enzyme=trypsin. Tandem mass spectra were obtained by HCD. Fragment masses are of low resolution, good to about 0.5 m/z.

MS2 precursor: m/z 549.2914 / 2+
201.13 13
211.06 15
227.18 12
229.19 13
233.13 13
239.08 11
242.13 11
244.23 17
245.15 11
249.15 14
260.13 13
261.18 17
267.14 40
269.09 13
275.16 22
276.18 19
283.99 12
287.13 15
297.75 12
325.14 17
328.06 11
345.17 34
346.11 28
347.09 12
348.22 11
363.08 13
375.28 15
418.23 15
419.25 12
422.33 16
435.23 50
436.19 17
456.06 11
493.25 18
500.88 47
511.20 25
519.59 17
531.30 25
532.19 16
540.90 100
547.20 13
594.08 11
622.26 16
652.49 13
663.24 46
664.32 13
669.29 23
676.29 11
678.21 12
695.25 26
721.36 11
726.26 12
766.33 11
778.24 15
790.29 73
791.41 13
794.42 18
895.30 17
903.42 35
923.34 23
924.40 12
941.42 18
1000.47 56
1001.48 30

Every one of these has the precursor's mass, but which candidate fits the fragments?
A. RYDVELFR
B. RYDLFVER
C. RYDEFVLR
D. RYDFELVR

Answer: B

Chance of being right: 99%
Ion assignments:
418.23: b3-17
435.23: b3
436.19: b3 M+1
663.24: y5
664.32: y5 M+1
678.21: b5-17
695.25: b5
778.24: y6
794.42: b6
923.34: b7
924.40: b7 M+1
941.42: y7